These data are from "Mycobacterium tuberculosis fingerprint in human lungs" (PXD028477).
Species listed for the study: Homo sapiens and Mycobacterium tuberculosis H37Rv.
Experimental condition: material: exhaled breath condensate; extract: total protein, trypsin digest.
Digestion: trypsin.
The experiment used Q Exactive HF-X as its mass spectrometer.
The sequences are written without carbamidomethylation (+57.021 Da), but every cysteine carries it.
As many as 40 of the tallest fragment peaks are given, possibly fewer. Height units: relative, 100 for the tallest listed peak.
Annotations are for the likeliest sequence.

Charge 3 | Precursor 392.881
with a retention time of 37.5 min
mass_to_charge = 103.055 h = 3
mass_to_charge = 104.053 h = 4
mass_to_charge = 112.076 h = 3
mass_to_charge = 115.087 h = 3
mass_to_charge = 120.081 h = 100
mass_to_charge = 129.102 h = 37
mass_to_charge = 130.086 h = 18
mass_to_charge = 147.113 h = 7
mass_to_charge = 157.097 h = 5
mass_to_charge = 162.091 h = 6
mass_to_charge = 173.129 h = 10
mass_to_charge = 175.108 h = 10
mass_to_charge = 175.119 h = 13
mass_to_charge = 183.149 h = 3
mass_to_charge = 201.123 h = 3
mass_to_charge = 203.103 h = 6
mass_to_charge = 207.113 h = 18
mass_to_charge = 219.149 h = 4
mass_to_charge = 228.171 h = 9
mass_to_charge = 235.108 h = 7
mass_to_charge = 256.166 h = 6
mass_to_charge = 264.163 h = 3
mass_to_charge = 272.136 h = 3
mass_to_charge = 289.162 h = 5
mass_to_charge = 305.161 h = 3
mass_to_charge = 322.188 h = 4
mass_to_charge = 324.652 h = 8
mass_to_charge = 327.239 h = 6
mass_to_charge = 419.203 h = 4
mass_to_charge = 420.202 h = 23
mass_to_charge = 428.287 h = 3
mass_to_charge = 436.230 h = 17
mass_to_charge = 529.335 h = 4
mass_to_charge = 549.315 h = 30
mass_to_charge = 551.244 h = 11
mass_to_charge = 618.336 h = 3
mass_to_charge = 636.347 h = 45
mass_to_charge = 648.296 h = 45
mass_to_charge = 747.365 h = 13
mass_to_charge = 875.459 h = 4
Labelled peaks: 104.053 is Imm-M; 175.108 is a2; 175.119 is y1; 203.103 is b2; 256.166 is b5-H2O²⁺; 272.136 is y2-NH3; 289.162 is y2; 324.652 is y5²⁺; 327.239 is internal-VKV; 420.202 is y3; 428.287 is internal-TVKV; 529.335 is b5; 551.244 is y4; 648.296 is y5; 747.365 is y6; 875.459 is y7
Call: TTVKVPMMNR
Conf.: near certain, 99%
Runners-up: -
Chemical formula: C49H89N15O14S2 | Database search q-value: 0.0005 | Specificity: one end was not made by the enzyme | Stretches of unproven order: none